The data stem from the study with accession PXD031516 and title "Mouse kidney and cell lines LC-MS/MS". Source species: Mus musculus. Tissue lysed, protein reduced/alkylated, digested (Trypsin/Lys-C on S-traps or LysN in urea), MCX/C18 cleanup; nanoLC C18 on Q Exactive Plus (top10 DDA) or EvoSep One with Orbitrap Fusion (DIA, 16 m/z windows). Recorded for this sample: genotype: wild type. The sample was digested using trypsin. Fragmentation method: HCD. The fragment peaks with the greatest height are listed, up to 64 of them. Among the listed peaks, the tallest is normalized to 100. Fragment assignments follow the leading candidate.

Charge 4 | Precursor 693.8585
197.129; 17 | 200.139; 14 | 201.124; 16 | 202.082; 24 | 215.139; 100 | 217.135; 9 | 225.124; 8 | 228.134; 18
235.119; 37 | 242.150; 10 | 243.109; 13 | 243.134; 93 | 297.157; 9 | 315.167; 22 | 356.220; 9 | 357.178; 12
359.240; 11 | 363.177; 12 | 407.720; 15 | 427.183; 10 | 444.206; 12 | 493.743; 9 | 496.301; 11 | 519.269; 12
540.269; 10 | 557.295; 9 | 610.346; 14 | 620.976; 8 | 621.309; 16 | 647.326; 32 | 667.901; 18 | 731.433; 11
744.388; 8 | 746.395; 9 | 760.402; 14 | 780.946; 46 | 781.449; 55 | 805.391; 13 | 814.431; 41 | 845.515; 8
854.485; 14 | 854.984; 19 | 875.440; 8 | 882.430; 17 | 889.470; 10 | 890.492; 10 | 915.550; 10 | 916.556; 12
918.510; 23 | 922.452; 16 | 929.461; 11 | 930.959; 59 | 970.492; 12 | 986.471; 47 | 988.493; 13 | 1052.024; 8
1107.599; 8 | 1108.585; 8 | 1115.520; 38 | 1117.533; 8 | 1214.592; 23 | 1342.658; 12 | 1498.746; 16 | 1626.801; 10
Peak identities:
- int NL-CO, 200.139
- int LS, 201.124
- int SN, 202.082
- a2, 215.139
- b2-H2O, 225.124
- int NL, 228.134
- int PH, 235.119
- b2, 243.134
- y5-NH3²⁺, 297.157
- int LSN, 315.167
- b3, 356.220
- int NLE, 357.178
- y3, 359.240
- int PHQ, 363.177
- y7²⁺, 407.720
- int ELSN, 444.206
- y9²⁺, 493.743
- y4, 496.301
- int PHQGV, 519.269
- b5-NH3, 540.269
- b5, 557.295
- y5, 610.346
- y17³⁺, 620.976
- y17³⁺ 13C, 621.309
- int PHQGVQ, 647.326
- b22³⁺, 805.391
- y7, 814.431
- y16²⁺, 882.430
- y17-NH3²⁺, 922.452
- y8, 929.461
- y17²⁺, 930.959
- y9, 986.471
- y19²⁺, 1052.024
- y10, 1115.520
- y11, 1214.592
- y12, 1342.658
- y14, 1498.746
- y15, 1626.801
What it could be: {"LELSNLEIPHQGVQVEGDGFNHAIR": "secure"}
Modified residues: none
Monoisotopic mass: 2771.3991 Da
Mass error: +2.1 ppm
Share of listed intensity explained: 69%
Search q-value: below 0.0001
Protein match: Mediator of RNA polymerase II transcription subunit 14 (Med14, A2ABV5)
Protein's organism: Mus musculus
Measured neutral mass: 2771.405 Da
Residues whose order the peaks leave open: L1-E2, S4-N5, E7-I8, G12-V13, G19-F20, A23-R25